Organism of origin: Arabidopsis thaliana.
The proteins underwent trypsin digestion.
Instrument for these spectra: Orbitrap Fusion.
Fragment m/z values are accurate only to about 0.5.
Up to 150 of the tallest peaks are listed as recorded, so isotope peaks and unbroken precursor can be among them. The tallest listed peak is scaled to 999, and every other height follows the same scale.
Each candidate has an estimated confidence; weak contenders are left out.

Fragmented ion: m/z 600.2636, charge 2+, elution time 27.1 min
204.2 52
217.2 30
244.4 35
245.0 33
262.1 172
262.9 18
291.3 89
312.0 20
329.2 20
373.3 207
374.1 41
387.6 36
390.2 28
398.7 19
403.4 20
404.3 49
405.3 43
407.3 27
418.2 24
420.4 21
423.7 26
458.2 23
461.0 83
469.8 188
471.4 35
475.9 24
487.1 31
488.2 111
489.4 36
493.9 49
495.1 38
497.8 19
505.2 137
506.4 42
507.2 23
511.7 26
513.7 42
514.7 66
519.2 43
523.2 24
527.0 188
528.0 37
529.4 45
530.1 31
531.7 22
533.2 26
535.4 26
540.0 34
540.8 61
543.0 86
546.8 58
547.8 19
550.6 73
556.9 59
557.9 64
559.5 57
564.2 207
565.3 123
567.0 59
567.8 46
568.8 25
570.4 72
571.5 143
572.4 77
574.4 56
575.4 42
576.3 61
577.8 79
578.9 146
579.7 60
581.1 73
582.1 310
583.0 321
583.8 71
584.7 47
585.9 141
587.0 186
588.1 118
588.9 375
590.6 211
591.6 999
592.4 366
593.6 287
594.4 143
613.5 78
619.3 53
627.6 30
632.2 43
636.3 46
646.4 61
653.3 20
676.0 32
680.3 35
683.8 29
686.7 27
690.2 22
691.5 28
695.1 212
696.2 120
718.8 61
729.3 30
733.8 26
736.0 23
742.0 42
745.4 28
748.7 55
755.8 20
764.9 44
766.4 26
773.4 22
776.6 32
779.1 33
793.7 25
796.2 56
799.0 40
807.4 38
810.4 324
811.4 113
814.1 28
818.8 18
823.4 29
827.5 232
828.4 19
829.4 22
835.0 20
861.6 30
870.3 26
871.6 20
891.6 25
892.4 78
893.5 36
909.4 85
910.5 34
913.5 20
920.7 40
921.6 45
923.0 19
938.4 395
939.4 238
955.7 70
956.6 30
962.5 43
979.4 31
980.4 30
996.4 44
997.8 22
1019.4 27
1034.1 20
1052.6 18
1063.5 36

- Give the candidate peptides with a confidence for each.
  FNQDMC[Carbamidomethyl]LSGK
Estimated confidence: 99%

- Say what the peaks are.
  y2: 204.2
b2-NH3: 245.0
b2: 262.1
y3: 291.3
b3-NH3: 373.3
b3-NH3 iso1: 374.1
b3: 390.2
y4: 404.3
y8++: 469.8
b4-H2O: 487.1
b4-NH3: 488.2
b4-NH3 iso1: 489.4
b4: 505.2
y9++: 527.0
y5: 564.2
precursor-H2O++: 591.6
b5: 636.3
b6: 796.2
y7: 810.4
y7 iso1: 811.4
b7: 909.4
b7 iso1: 910.5
y8: 938.4
y8 iso1: 939.4
b8: 996.4

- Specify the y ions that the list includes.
  y2, y3, y4, y5, y7, y8 and y9.